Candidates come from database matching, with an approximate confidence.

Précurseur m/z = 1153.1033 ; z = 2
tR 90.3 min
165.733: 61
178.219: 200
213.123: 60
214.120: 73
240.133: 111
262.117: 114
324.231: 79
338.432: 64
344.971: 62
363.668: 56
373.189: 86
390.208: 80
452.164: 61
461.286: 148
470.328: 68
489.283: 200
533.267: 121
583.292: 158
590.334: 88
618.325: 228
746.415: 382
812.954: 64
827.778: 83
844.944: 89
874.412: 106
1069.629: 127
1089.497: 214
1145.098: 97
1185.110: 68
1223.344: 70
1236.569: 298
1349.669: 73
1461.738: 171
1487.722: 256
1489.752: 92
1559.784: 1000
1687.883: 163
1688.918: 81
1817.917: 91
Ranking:
#1 KFNVEKPLIFNTYQC(cam)YLK, 99%
Formula: C109H165N25O28S; Precursor error: -2.4 ppm; Share of listed intensity explained: 61%; Protein: Proline dehydrogenase 1, mitochondrial (PRODH, O43272); Location: 400-417; Taxon: Homo sapiens; Neutral mass: 2304.192 Da; Order not fixed by the main ion series: K1-N3, P7-L8, N11-T12, Y13-Q14, C15-K18
Assignments: 214.120 is int(NV); 262.117 is int(FN); 373.189 is b3-NH3; 390.208 is b3; 461.286 is a4; 489.283 is b4; 583.292 is y4; 618.325 is b5; 746.415 is b6; 874.412 is y6; 1069.629 is b9; 1089.497 is y8; 1236.569 is y9; 1349.669 is y10; 1559.784 is y12; 1687.883 is y13

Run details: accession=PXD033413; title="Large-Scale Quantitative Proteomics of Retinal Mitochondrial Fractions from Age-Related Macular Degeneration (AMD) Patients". This one is from Homo sapiens. Recorded for this sample: material: retinal pigment epithelium, organelle-enriched fraction; clinical group: no AMD (Minnesota Grading System stage 1). Proteins were proteolysed with trypsin. MS/MS acquired on Orbitrap Fusion Lumos.